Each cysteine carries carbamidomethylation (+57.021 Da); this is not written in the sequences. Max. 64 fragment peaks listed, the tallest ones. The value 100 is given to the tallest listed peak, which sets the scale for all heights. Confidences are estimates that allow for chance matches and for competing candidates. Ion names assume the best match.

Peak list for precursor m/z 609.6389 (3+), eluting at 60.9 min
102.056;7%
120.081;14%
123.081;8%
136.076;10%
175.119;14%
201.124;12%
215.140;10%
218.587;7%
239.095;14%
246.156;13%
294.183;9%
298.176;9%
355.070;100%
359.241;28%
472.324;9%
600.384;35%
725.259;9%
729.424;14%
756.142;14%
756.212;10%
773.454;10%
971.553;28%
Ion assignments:
m/z 175.119: y(1) +R
m/z 246.156: y(2) +A
m/z 359.241: y(3) +L
m/z 472.324: y(4) +L
m/z 600.384: y(5) +Q
m/z 729.424: y(6) +E
m/z 971.553: y(8) +EI
m/z 725.259: b(6)-H2O
m/z 102.056: immonium E
m/z 120.081: immonium F
Assignment: M(+15.99)FETM(+15.99)AIEIEQLLAR [near certain, 99%]
Formula: C79H131N19O26S2
Calculated mass: 1825.8954 Da
Share of listed intensity explained: 44%
Cleavages seen: 7 of 14
Species: Homo sapiens
Precursor neutral mass: 1825.895 Da

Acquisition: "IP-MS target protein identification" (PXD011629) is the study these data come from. Experimental condition: material: SDS-PAGE gel band of immunoprecipitate; treatment: immunoprecipitation with monoclonal antibody; extract: antibody pull-down, in-gel digest. The proteins underwent trypsin digestion. The experiment used HCD for fragmentation.